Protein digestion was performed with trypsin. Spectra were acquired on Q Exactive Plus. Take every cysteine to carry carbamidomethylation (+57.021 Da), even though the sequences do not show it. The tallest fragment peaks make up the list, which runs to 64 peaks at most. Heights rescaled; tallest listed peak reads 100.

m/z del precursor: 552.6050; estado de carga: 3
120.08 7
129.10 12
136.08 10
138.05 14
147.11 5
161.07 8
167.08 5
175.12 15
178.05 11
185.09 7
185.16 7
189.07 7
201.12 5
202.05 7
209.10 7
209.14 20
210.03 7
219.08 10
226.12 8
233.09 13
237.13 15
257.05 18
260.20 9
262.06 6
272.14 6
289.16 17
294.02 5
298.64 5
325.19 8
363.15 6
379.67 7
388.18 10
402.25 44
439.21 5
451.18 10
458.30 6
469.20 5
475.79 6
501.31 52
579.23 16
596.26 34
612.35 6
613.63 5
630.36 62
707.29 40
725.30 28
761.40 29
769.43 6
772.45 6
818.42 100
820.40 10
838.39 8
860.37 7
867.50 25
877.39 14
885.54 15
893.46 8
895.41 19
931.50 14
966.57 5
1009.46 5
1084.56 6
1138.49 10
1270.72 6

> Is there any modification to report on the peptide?
The answer is no.

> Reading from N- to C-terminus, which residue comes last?
That is arginine (R).

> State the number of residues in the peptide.
Residue count: 14.

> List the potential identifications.
EMAHQQIGMEVLNR - 99%

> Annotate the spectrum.
161.07 (internal GM-CO); 175.12 (y1); 189.07 (internal GM); 209.10 (internal AH); 233.09 (a2); 272.14 (y2-NH3); 289.16 (y2); 363.15 (b6^2); 402.25 (y3); 439.21 (b8-H2O^2); 451.18 (b4-H2O); 501.31 (y4); 579.23 (b5-H2O); 612.35 (y5-H2O); 630.36 (y5); 707.29 (b6-H2O); 725.30 (b6); 761.40 (y6); 818.42 (y7); 838.39 (b7); 877.39 (b8-H2O); 895.41 (b8); 931.50 (y8)

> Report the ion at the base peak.
The peak at m/z 818.42 comes from y7, that is, the last 7 residues (GMEVLNR), charge 1+.

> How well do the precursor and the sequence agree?
Error +0.7 ppm vs. calculated m/z 552.6046.

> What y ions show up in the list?
y1, y2, y3, y4, y5, y6, y7 and y8.